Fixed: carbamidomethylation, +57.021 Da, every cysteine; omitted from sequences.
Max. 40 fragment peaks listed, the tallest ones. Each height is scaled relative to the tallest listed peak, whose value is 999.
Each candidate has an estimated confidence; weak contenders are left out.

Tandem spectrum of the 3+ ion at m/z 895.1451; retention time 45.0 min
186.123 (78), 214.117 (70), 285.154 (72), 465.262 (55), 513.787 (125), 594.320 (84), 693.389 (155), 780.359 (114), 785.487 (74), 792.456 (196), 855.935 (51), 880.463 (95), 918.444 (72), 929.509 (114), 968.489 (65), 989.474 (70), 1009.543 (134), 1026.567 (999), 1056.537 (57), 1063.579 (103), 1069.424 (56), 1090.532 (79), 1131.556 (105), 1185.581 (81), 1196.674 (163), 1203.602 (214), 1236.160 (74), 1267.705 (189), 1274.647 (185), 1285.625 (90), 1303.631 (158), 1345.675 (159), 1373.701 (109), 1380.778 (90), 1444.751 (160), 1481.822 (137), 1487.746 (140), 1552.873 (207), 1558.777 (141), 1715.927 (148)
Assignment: NVAAFSLGAHYATLAAVPHVVINGYK (prob. 0.99)
Mods: none | Calculated monoisotopic mass: 2682.4282 Da | Share of listed intensity explained: 68% | Residues whose order the peaks leave open: N1-V2, A4-H10, I22-K26
Ion assignments: y9 = 1026.567 | y15 = 1552.873 | y7 = 792.456 | y12 = 1267.705 | y11 = 1196.674 | b13 = 1303.631 | y6 = 693.389 | y16 = 1715.927 | b16 = 1558.777 | b15 = 1487.746 | y14 = 1481.822 | y9-NH3 = 1009.543 | y9^2 = 513.787 | y8 = 929.509 | b11 = 1131.556 | b13-H2O = 1285.625 | y13 = 1380.778 | y5 = 594.320 | a2 = 186.123 | b3 = 285.154 | b2 = 214.117 | b10 = 968.489 | y8^2 = 465.262

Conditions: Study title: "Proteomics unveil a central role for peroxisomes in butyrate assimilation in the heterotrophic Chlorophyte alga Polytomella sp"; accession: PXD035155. Organism: Polytomella sp. SAG 198.80. Conditions of this sample: strain: SAG 198.80; material: cells; medium: HAP medium with acetate (1 gC/L); time: exponential growth phase. Proteins were digested with trypsin. Acquisition was done on Q Exactive HF.